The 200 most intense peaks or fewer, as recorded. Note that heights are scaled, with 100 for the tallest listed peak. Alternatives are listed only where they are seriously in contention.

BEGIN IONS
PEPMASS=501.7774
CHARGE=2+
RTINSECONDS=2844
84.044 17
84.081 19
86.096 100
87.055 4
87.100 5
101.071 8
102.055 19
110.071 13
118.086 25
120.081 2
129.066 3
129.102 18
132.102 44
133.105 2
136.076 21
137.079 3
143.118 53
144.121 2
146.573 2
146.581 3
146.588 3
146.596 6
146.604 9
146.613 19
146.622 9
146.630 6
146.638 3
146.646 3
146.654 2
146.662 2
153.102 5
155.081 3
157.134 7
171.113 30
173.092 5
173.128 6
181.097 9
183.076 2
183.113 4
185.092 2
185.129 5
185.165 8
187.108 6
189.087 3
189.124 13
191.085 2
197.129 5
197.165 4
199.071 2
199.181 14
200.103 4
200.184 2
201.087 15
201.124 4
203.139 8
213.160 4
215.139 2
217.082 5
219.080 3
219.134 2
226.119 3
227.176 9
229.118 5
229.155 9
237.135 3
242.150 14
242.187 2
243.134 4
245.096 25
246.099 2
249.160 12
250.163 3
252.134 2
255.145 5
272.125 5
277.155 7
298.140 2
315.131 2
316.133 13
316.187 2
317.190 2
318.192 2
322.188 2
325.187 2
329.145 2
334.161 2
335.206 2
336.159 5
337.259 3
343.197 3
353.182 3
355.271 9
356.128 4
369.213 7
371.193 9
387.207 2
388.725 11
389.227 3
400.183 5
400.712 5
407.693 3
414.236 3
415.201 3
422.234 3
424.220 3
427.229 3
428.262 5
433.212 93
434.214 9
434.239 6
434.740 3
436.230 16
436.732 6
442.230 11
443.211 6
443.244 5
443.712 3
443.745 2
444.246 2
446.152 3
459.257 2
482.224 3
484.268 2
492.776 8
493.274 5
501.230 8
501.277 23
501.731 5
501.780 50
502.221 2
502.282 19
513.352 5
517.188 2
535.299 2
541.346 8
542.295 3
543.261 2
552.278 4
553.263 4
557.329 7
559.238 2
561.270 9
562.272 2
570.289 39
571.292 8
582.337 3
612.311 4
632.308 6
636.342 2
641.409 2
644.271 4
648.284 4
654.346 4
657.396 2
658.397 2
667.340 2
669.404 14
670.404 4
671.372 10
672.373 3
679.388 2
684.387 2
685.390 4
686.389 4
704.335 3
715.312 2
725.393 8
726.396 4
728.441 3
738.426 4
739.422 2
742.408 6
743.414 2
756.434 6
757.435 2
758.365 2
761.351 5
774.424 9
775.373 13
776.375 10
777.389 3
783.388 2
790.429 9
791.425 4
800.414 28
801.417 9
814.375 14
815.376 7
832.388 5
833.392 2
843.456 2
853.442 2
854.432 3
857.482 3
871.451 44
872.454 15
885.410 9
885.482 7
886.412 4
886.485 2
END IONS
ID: KLISDNEAL
How sure: confident
Not ruled out: none close
Mods: none
Chemical formula: C43H75N11O16
Calculated monoisotopic mass: 1001.5393 Da
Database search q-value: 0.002
Taxon: Homo sapiens
Neutral mass: 1001.540 Da
Order not shown by the fragments: K1-L2, S4-D5
Peak identities: L/I immonium (86.096), prec^2+ (501.780), b8 (871.451), y1 (132.102), b7 (800.414), prec^2+ 13C (502.282), E immonium (102.055), K-NH3 immonium (84.081), E-H2O immonium (84.044), b8^2+ (436.230), b8 13C (872.454), b6 (671.372), b3 (355.271), b7 13C (801.417), prec-H2O^2+ (492.776), y2 (203.139), b5 (557.329), b8^2+ 13C (436.732), prec-H2O^2+ 13C (493.274), L/I immonium 13C (87.100), b7^2+ (400.712), y2-H2O (185.129), b6-NH3 (654.346), N immonium (87.055), y6 (648.284), internal SDNE (446.152), b8-NH3 (854.432), b3-H2O (337.259), b6 13C (672.373), a8 (843.456), b2 (242.187), b7-NH3 (783.388), internal NEA (315.131), y1 13C (133.105), b8-H2O (853.442)
Likely interfering peptide: GLAEAQPM[+15.9949]AV/2 at m/z 501.75, with y1 (118.086), b2 (171.113), y2 (189.124), b3 (242.150), y3 (336.159), b4 (371.193), y4 (433.212), b5 (442.230), y5 (561.270), b6 (570.289), y6 (632.308), b7 (667.340), y7 (761.351), b8 (814.375), y8 (832.388), b9 (885.410)

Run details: Material from Homo sapiens was analysed. Sample conditions: run type: fraction series; strain: SK-N-MC expressing HLA-A*02:01; material: cells; health: Ewing sarcoma; treatment: interferon gamma; dose: 100 IU/mL; time: 24 h; extract: HLA class I peptides (bb7.2 immunoprecipitation); fraction: 6. No protease was added before measurement. Instrument used: Orbitrap Fusion. Fragmentation used: HCD.